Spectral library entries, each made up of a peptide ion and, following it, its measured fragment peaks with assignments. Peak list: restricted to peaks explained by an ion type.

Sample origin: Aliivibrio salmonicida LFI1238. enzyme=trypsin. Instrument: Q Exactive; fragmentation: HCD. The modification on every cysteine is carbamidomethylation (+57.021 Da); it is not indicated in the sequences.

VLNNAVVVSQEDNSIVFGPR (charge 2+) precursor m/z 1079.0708
185.165, 11 <a2>; 186.087, 6 <internal NA>; 199.144, 5 <internal VV>; 213.160, 11 <b2>; 228.134, 8 <internal LN>; 229.093, 22 <internal NN>;
272.171, 7 <y2>; 285.156, 20 <internal NAV>; 300.130, 38 <internal NNA>; 312.167, 5 <y3-NH3>; 327.203, 9 <b3>; 329.193, 28 <y3>;
342.177, 7 <internal LNN>; 384.224, 10 <internal NAVV>; 399.199, 27 <internal NNAV>; 413.214, 15 <internal LNNA>; 424.221, 8 <b4-NH3>; 441.247, 7 <b4>;
476.262, 30 <y4>; 484.288, 7 <a5>; 495.256, 28 <b5-NH3>; 512.283, 44 <b5>; 575.330, 19 <y5>; 583.356, 5 <a6>;
594.324, 26 <b6-NH3>; 611.351, 21 <b6>; 688.413, 5 <y6>; 693.393, 16 <b7-NH3>; 710.420, 9 <b7>; 775.444, 9 <y7>;
792.461, 6 <b8-NH3>; 889.489, 30 <y8>; 1004.517, 16 <y9>; 1133.559, 22 <y10>; 1244.597, 7 <y11-NH3>; 1261.618, 21 <y11>;
1331.630, 6 <y12-NH3>; 1348.650, 100 <y12>; 1430.701, 6 <y13-NH3>; 1447.718, 75 <y13>; 1529.768, 6 <y14-NH3>; 1546.787, 73 <y14>;
1645.855, 28 <y15>; 1716.892, 6 <y16>
Est. probability: 99%

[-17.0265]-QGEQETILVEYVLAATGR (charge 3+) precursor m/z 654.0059
136.076, 66 <immonium Y>; 157.134, 10 <internal LA-CO>; 158.093, 10 <y1-NH3>; 175.119, 20 <y1>; 185.129, 8 <internal LA>; 185.164, 11 <internal LV-CO>;
187.144, 10 <internal TI-CO>; 199.180, 19 <internal IL-CO>; 201.124, 6 <internal VE-CO>; 213.160, 13 <internal LV>; 215.139, 9 <internal TI>; 227.175, 12 <internal IL>;
229.118, 11 <internal VE>; 232.141, 15 <y2>; 240.097, 12 <internal EQ-H2O>; 258.108, 14 <internal EQ>; 298.103, 21 <b3>; 315.130, 19 <internal GEQ>;
316.162, 8 <y3-NH3>; 333.188, 21 <y3>; 342.203, 8 <internal LVE>; 392.181, 7 <internal VEY>; 404.225, 61 <y4>; 408.151, 8 <b4-H2O>;
426.162, 20 <b4>; 475.262, 94 <y5>; 555.205, 21 <b5>; 588.346, 100 <y6>; 638.242, 42 <b6-H2O>; 656.252, 17 <b6>;
687.415, 30 <y7>; 751.324, 45 <b7-H2O>; 769.337, 17 <b7>; 850.478, 27 <y8>; 882.418, 14 <b8>; 979.521, 15 <y9>;
981.491, 8 <b9>
Est. probability: 99%

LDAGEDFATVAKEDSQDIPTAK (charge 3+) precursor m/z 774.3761
171.113, 5 <internal VA>; 181.097, 7 <internal PT-H2O>; 187.071, 15 <internal DA>; 199.108, 5 <internal PT>; 200.139, 10 <y2-H2O>; 201.123, 44 <a2>;
218.150, 16 <y2>; 229.118, 72 <b2>; 235.108, 9 <internal DF-CO>; 244.093, 9 <internal QD>; 245.076, 5 <internal ED>; 252.134, 8 <internal PTA-H2O>;
258.108, 6 <internal AGE>; 263.102, 6 <internal DF>; 270.145, 7 <internal PTA>; 300.155, 10 <b3>; 302.098, 10 <internal GED>; 311.171, 5 <internal AKE-H2O>;
319.197, 7 <y3>; 329.181, 7 <internal AKE>; 334.140, 6 <internal DFA>; 373.135, 13 <internal DAGE>; 398.240, 14 <y4-H2O>; 416.250, 100 <y4>;
529.334, 26 <y5>; 644.361, 5 <y6>; 651.830, 5 <y12++>; 751.888, 8 <y14++>; 787.411, 9 <y15++>; 859.455, 8 <y8>;
860.941, 7 <y16++>; 918.453, 9 <y17++>; 974.457, 12 <y18-NH3++>; 1011.488, 11 <y19++>; 1047.006, 15 <y20++>; 1103.521, 14 <y10>;
1104.521, 19 <y21++>; 1231.617, 13 <y11>; 1302.654, 19 <y12>; 1401.722, 7 <y13>; 1502.770, 6 <y14>
Est. probability: 99%

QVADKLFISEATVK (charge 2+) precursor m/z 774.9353
120.081, 16 <immonium F>; 129.102, 100 <y1-H2O>; 130.086, 32 <y1-NH3>; 147.113, 59 <y1>; 173.128, 10 <internal IS-CO>; 183.113, 41 <internal IS-H2O>;
187.071, 7 <internal AD>; 200.139, 66 <a2>; 201.123, 9 <internal IS>; 210.124, 17 <b2-H2O>; 211.108, 8 <b2-NH3>; 217.082, 10 <internal SE>;
228.134, 30 <b2>; 244.129, 15 <internal DK>; 246.181, 25 <y2>; 281.161, 12 <b3-H2O>; 282.144, 9 <b3-NH3>; 288.119, 7 <internal SEA>;
299.171, 10 <b3>; 315.166, 7 <internal ADK>; 347.229, 15 <y3>; 396.188, 22 <b4-H2O>; 418.266, 19 <y4>; 428.250, 8 <internal ADKL>;
524.283, 7 <b5-H2O>; 547.309, 6 <y5>; 568.339, 6 <y10++>; 634.339, 30 <y6>; 637.368, 6 <b6-H2O>; 638.350, 17 <b6-NH3>;
747.424, 21 <y7>; 765.930, 30 <parent-H2O++>; 766.427, 53 <parent-NH3++>; 785.423, 7 <b7-NH3>; 894.492, 44 <y8>; 1007.577, 25 <y9>;
1135.673, 10 <y10>; 1250.705, 7 <y11>; 1321.737, 16 <y12>
Est. probability: 99%

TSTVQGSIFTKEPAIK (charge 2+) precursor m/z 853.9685
120.081, 20 <immonium F>; 129.102, 45 <y1-H2O>; 130.086, 19 <y1-NH3>; 147.113, 33 <y1>; 161.092, 8 <a2>; 169.097, 22 <internal PA>;
171.076, 17 <b2-H2O>; 173.128, 27 <internal TV-CO>; 183.113, 9 <internal TV-H2O>; 189.087, 15 <b2>; 201.123, 19 <internal TV>; 228.134, 15 <internal VQ>;
230.150, 10 <internal TK>; 260.197, 25 <y2>; 272.124, 100 <b3-H2O>; 282.181, 13 <internal PAI>; 290.134, 28 <b3>; 329.182, 8 <internal TVQ>;
331.234, 7 <y3>; 361.208, 11 <a4>; 371.192, 43 <b4-H2O>; 389.203, 14 <b4>; 428.286, 93 <y4>; 506.261, 8 <internal FTKE>;
539.319, 19 <y5-H2O>; 557.329, 15 <y5>; 650.865, 8 <y12-H2O++>; 651.362, 12 <y12-NH3++>; 659.872, 9 <y12++>; 685.424, 13 <y6>;
709.406, 8 <y13++>; 786.473, 20 <y7>; 933.540, 34 <y8>; 1046.626, 12 <y9>; 1133.656, 15 <y10>; 1190.678, 51 <y11>;
1279.653, 9 <b12>; 1301.714, 17 <y12-NH3>; 1318.739, 21 <y12>
Est. probability: 99%

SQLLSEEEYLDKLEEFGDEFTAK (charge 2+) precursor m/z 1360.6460
199.071, 8 <b2-NH3>; 199.180, 4 <internal LL-CO>; 200.139, 4 <y2-H2O>; 201.123, 4 <y2-NH3>; 216.098, 100 <b2>; 217.082, 6 <internal SE>;
218.150, 14 <y2>; 227.175, 5 <internal LL>; 231.113, 4 <internal FT-H2O>; 241.082, 4 <internal EE-H2O>; 249.123, 4 <internal FT>; 259.092, 8 <internal EE>;
301.187, 4 <a3>; 311.171, 5 <b3-H2O>; 312.155, 7 <b3-NH3>; 314.207, 4 <internal LLS>; 319.197, 23 <y3>; 320.124, 4 <internal FGD>;
329.182, 76 <b3>; 346.124, 7 <internal SEE>; 414.271, 4 <a4>; 425.239, 5 <b4-NH3>; 442.266, 10 <b4>; 448.255, 4 <y4-H2O>;
449.166, 5 <internal EFGD>; 466.266, 17 <y4>; 475.165, 6 <internal SEEE>; 529.299, 4 <b5>; 577.297, 5 <y5-H2O>; 595.308, 21 <y5>;
640.331, 5 <b6-H2O>; 658.342, 4 <b6>; 710.334, 5 <y6>; 767.356, 16 <y7>; 787.383, 4 <b7>; 898.418, 4 <b8-H2O>;
914.424, 18 <y8>; 1025.454, 4 <y9-H2O>; 1043.467, 13 <y9>; 1061.478, 4 <b9-H2O>; 1079.489, 5 <b9>; 1154.501, 4 <y10-H2O>;
1172.510, 15 <y10>; 1196.552, 4 <y20++>; 1285.594, 16 <y11>; 1352.140, 7 <parent-NH3++>; 1413.689, 19 <y12>; 1528.716, 17 <y13>;
1531.765, 4 <b13-NH3>; 1641.800, 14 <y14>; 1677.818, 7 <b14>; 1804.862, 10 <y15>; 1933.907, 7 <y16>; 2062.946, 6 <y17>;
2279.027, 8 <y19>
Est. probability: 99%